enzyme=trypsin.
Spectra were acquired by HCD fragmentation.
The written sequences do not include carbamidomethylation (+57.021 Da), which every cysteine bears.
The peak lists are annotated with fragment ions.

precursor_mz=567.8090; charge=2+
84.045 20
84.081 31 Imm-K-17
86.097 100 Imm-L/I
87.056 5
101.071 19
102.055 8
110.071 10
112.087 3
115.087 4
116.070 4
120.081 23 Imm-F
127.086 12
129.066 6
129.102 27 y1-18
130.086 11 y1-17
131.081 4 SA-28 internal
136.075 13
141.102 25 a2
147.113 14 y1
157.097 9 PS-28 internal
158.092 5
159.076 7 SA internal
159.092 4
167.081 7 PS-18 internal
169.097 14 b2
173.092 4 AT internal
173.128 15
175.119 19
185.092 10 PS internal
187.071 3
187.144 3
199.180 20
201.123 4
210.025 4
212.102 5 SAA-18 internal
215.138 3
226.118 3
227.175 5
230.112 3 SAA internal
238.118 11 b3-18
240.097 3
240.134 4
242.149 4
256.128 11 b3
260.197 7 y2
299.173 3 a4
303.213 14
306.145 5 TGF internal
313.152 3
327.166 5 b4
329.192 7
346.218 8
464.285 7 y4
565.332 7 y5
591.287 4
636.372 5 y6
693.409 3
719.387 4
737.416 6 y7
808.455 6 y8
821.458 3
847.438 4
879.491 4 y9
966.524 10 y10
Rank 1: APSAATATGFLK
Match probability: 0.99
Formula: C51H83N13O16
Precursor error: -4.1 ppm
Share of listed intensity explained: 60%
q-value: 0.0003
Order not fixed by the main ion series: A1-P2, G9-F10